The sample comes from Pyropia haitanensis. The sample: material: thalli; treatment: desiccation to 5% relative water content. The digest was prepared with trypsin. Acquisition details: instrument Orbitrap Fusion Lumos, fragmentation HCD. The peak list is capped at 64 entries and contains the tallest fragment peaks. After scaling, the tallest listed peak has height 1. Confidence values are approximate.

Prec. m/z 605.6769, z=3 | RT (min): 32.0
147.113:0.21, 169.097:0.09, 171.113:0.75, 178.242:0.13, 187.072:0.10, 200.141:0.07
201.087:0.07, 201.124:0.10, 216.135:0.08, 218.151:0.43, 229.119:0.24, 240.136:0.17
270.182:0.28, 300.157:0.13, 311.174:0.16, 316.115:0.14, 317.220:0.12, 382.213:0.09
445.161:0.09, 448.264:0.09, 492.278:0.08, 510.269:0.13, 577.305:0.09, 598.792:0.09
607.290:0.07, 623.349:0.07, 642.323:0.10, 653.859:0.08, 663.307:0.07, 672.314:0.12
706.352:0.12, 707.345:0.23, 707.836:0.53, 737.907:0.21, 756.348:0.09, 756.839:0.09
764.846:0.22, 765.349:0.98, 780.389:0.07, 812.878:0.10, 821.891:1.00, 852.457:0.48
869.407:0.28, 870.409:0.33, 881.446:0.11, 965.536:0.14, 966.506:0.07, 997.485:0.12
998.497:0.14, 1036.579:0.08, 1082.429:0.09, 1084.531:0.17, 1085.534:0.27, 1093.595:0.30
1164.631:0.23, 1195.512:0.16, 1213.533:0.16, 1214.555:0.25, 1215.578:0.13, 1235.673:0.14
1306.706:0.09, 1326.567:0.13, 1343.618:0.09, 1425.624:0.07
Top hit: AVVAPAAAAGALPIHEAASK [99%]
Formula: C81H135N23O24; Bond coverage: 12 of 19
Peak assignments: 171.113 (b2) | 852.457 (y8) | 1093.595 (y11) | 270.182 (b3) | 1164.631 (y12) | 737.907 (y16^2) | 147.113 (y1) | 240.136 (int(APA)) | 965.536 (y9) | 1235.673 (y13) | 642.323 (y6) | 1306.706 (y14) | 1036.579 (y10) | 216.135 (y2-H2O) | 653.859 (y14^2)